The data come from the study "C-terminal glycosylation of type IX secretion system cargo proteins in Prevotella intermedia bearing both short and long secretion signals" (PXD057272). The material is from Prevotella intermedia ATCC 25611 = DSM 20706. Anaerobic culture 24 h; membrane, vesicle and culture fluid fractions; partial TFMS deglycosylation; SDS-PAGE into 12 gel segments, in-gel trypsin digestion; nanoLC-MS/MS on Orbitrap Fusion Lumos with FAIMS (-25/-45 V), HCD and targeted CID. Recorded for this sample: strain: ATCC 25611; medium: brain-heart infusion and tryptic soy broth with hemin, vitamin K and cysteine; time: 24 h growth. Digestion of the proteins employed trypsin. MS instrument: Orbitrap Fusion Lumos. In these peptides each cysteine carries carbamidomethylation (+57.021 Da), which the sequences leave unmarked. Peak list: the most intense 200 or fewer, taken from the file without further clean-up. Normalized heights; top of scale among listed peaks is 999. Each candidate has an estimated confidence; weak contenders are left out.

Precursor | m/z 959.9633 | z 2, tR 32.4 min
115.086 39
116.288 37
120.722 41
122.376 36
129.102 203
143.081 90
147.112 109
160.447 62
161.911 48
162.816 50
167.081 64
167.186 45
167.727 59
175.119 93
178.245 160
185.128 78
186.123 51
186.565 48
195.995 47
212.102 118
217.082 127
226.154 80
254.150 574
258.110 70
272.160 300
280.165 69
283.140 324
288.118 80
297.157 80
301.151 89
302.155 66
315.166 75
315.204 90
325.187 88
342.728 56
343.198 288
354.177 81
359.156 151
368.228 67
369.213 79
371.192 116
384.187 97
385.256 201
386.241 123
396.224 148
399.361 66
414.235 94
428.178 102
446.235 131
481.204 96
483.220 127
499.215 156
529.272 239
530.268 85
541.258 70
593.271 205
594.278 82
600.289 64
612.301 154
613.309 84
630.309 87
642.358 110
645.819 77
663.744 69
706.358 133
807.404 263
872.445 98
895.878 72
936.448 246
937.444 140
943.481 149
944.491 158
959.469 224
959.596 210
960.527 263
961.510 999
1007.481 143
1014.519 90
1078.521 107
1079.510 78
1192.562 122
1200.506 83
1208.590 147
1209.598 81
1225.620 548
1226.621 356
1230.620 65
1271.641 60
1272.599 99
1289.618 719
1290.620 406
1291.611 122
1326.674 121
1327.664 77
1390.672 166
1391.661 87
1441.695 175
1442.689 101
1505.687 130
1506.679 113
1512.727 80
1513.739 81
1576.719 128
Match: GTIAADTPNAAETLM(ox)NNAK
Certainty: 0.99
Close rivals: none
Chemical formula: C78H131N23O31S
Calculated mass: 1917.9102 Da
Share of listed intensity explained: 66%
Bonds covered: 14 of 18
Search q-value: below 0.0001
Measured neutral mass: 1917.912 Da
Order taken from the database: G1-I3, N16-A18
Peak assignments: internal-AA-CO = 115.086, y1-H2O = 129.102, internal-AA = 143.081, y1 = 147.112, internal-IA = 185.128, internal-PN = 212.102, internal-DT = 217.082, b3-H2O = 254.150, internal-AAD = 258.110, b3 = 272.160, internal-PNA = 283.140, internal-ADT = 288.118, y3-NH3 = 315.166, a4 = 315.204, b4-H2O = 325.187, b4 = 343.198, internal-PNAA = 354.177, internal-AADT = 359.156, internal-IAAD = 371.192, internal-TPNA = 384.187, a5 = 386.241, b5-H2O = 396.224, b5 = 414.235, internal-DTPN = 428.178, y4 = 446.235, internal-PNAAE = 483.220, y5-CH4SO = 529.272, y5 = 593.271, y5 isotope = 594.278, b7-H2O = 612.301, b7-H2O isotope = 613.309, b7 = 630.309, y6-CH4SO = 642.358, y6 = 706.358, y7 = 807.404, y8-CH4SO = 872.445, y8 = 936.448, y8 isotope = 937.444, y9-CH4SO = 943.481, y9-CH4SO isotope = 944.491, y9 = 1007.481, y10-CH4SO = 1014.519, y10 = 1078.521, y11 = 1192.562, y12-CH4SO = 1225.620, y12-CH4SO isotope = 1226.621, y12-NH3 = 1272.599, y12 = 1289.618, y12 isotope = 1290.620, y13 = 1390.672, y14-CH4SO = 1441.695, y14-CH4SO isotope = 1442.689, y14 = 1505.687, y14 isotope = 1506.679, y15-CH4SO = 1512.727, y15-CH4SO isotope = 1513.739, y15 = 1576.719